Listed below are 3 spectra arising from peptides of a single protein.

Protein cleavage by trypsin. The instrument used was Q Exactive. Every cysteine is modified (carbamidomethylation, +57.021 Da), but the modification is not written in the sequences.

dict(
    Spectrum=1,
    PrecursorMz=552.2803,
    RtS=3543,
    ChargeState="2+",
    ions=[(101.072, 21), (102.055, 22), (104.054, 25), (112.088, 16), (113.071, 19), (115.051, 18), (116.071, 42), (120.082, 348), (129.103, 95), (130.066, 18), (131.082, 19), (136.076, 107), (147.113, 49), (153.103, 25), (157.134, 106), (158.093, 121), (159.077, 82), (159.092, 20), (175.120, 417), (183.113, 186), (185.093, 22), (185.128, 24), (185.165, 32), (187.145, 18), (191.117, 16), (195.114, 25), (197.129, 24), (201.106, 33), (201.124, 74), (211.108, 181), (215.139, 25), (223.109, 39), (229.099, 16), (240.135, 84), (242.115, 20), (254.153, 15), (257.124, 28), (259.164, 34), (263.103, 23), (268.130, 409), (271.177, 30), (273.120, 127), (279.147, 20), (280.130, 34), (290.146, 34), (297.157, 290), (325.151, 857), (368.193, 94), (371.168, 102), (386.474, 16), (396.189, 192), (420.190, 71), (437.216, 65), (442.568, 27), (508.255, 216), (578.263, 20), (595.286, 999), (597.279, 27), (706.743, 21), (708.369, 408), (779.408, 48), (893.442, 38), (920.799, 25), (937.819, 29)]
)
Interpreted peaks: 175.120 (y1 +R), 290.146 (y2 +D), 437.216 (y3 +F), 508.255 (y4 +A), 595.286 (y5 +S), 708.369 (y6 +I), 779.408 (y7 +A), 211.108 (b2 +[-17.0265]-QV), 268.130 (b3 +G), 325.151 (b4 +G), 396.189 (b5 +A), 158.093 (y1-NH3), 273.120 (y2-NH3), 420.190 (y3-NH3), 578.263 (y5-NH3), 183.113 (a2), 240.135 (a3), 297.157 (a4), 368.193 (a5), 115.051 (internal-GG), 131.082 (internal-SA-CO), 157.134 (internal-AI-CO), 159.077 (internal-SA), 185.128 (internal-AI), 201.124 (internal-IS), 263.103 (internal-FD), 101.072 (immonium Q), 112.088 (immonium R-NH3), 120.082 (immonium F)
Best match: [-17.0265]-QVGGAISAFDR
Confidence: secure, 99%
Next best: none

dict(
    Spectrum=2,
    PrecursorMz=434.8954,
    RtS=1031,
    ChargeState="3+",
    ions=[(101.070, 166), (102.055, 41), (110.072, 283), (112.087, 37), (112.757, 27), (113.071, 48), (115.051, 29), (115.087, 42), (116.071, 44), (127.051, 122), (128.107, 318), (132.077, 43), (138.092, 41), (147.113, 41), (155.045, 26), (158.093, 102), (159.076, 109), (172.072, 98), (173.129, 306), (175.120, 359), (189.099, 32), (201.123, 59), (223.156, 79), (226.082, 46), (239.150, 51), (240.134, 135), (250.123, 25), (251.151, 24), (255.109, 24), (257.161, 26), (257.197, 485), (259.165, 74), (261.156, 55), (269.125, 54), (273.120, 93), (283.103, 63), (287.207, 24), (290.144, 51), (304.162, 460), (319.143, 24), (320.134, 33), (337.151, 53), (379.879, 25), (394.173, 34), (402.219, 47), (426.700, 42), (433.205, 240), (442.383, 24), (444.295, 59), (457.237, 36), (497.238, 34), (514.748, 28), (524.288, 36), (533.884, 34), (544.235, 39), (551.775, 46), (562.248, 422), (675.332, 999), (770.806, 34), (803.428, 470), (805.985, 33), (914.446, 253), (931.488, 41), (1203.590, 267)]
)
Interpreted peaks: 175.120 (y1 +R), 304.162 (y2 +E), 433.205 (y3 +E), 562.248 (y4 +E), 675.332 (y5 +L), 803.428 (y6 +K), 402.219 (y6++), 931.488 (y7 +Q), 551.775 (y9++ +GN), 1203.590 (y10 +T), 201.123 (b2 +VT), 158.093 (y1-NH3), 544.235 (y4-H2O), 457.237 (y7-H2O++), 240.134 (b3-H2O), 173.129 (a2), 159.076 (internal-TG), 172.072 (internal-GN), 255.109 (internal-TGN-H2O), 257.161 (internal-QK), 273.120 (internal-TGN), 101.070 (immonium Q), 102.055 (immonium E), 112.087 (immonium R-NH3)
Best match: VTGNQKLEEER
Confidence: secure, 99%
Next best: none

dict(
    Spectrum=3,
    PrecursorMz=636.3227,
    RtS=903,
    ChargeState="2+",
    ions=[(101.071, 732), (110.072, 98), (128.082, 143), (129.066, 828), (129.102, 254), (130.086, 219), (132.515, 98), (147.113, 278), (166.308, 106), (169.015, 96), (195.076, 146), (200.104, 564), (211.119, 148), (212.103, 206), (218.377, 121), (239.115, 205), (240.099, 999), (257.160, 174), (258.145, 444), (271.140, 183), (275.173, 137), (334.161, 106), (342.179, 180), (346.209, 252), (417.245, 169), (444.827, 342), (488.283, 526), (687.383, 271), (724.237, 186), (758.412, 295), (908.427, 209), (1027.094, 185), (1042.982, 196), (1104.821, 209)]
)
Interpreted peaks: 147.113 (y1 +K), 275.173 (y2 +Q), 346.209 (y3 +A), 417.245 (y4 +A), 488.283 (y5 +A), 687.383 (y7 +AQ), 758.412 (y8 +A), 129.102 (y1-H2O), 130.086 (y1-NH3), 257.160 (y2-H2O), 258.145 (y2-NH3), 239.115 (b2-H2O), 240.099 (b2-NH3), 908.427 (b9-H2O), 101.071 (a1), 200.104 (internal-QA), 271.140 (internal-QAA), 342.179 (internal-AAQA)
Best match: QQEQAAQAAAQK
Confidence: secure, 99%
Next best: none

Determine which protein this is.
Tetratricopeptide repeat protein (HMPREF9195_01050, A0AA87TGN9, Treponema medium).

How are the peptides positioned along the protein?
VTGNQKLEEER (146-156), QVGGAISAFDR (304-314), QQEQAAQAAAQK (401-412).

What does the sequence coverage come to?
covered=34; length=423 residues; coverage=8%